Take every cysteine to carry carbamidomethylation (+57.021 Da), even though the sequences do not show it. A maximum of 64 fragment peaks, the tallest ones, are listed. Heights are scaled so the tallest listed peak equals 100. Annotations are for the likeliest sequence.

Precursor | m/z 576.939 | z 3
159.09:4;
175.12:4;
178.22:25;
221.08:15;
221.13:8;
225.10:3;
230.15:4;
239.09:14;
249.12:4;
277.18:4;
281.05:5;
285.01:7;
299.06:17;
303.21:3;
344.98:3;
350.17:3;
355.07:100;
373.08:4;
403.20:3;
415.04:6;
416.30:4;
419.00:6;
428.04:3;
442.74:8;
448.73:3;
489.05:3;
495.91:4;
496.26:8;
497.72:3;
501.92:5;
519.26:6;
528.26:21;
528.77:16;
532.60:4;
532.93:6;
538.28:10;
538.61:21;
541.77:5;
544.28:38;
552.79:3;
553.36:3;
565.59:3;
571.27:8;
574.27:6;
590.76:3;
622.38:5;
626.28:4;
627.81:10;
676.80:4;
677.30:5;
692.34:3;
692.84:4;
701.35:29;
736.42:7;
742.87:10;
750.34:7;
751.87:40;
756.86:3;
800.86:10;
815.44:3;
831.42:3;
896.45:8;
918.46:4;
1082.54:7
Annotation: y2 +RK 303.21; y3 +L 416.30; y4 +H 553.36; y4^2 277.18; y7^2 +CNS[Phospho] 497.72; y8^2 +W 590.76; y9^2 +A 626.28; y10^2 +T 676.80; y11^2 +F 750.34; y12^2 +T 800.86; b2 +KT 230.15; y5-H3PO4 622.38; y6-H3PO4 736.42; y7-H3PO4 896.45; y7-H3PO4^2 448.73; y8-H3PO4 1082.54; y8-H3PO4^2 541.77; y10-H3PO4^2 627.81; y11-H3PO4^2 701.35; y12-H3PO4^2 751.87; b12-H3PO4^2 742.87; p-H3PO4^3 544.28; p-NH3^3 571.27; internal-TFT 350.17; W immonium 159.09; y10^2 iso1 677.30
Top candidate: KTFTAWCNS[Phospho]HLRK
Assignment confidence: 99%
Competing matches: none
Bonds covered: 9 of 12; Precursor neutral mass: 1727.795 Da

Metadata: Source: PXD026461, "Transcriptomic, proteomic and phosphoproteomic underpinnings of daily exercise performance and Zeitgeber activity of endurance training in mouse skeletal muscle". The sample is from Mus musculus. The study asks how exercise at different times of day affects endurance capacity and signaling in mouse skeletal muscle, and whether timed voluntary wheel running resets the circadian clock. Muscle from mice exercised at different daytimes was profiled by transcriptomics, TMT proteomics and phosphoproteomics. Muscle lysed in 8 M urea, trypsin digested; phosphopeptides enriched by Fe(III)-IMAC; unmodified peptides TMT10plex or TMTpro 16plex labelled and high-pH fractionated; nanoLC C18 DDA HCD on Q Exactive HF or Orbitrap Fusion Lumos.